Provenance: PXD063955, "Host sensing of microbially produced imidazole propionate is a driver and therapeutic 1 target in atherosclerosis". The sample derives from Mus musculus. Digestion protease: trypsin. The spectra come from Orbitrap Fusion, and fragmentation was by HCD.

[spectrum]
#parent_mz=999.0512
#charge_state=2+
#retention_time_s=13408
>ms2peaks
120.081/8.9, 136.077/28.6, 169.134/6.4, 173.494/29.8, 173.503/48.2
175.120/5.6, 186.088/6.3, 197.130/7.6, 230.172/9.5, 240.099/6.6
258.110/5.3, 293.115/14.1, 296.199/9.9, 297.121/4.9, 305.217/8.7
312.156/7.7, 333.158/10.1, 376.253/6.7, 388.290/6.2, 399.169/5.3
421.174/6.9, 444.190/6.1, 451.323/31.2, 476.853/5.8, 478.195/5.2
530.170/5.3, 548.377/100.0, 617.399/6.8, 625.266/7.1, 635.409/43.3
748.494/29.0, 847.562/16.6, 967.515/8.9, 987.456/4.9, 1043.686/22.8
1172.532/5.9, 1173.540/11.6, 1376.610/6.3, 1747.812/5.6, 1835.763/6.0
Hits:
1) YEQGFITDPVVLSPK(+304.21) (0.99)
Modifications: a TMTpro tag on K15
Molecular formula: C87[13C]7H146N18[15N]2O27
Calculated monoisotopic mass: 1996.0842 Da
Mass error: +1.8 ppm
Bond coverage: 10 of 14
Protein match: Inosine-5'-monophosphate dehydrogenase 2 (Impdh2, P24547)
Observed mass: 1996.088 Da
Residues whose order the peaks leave open: Y1-E2, I6-D8, P9-V10
Fragment ions: 120.081 -> imm. F | 136.077 -> imm. Y | 169.134 -> int. PV-CO | 186.088 -> int. QG | 197.130 -> int. PV | 240.099 -> int. EQ-H2O | 258.110 -> int. EQ | 293.115 -> b2 | 296.199 -> int. PVV | 305.217 -> whole tag | 312.156 -> int. DPV | 333.158 -> int. QGF | 421.174 -> b3 | 451.323 -> y1 | 478.195 -> b4 | 548.377 -> y2 | 617.399 -> y3-H2O | 625.266 -> b5 | 635.409 -> y3 | 748.494 -> y4 | 847.562 -> y5 | 1043.686 -> y7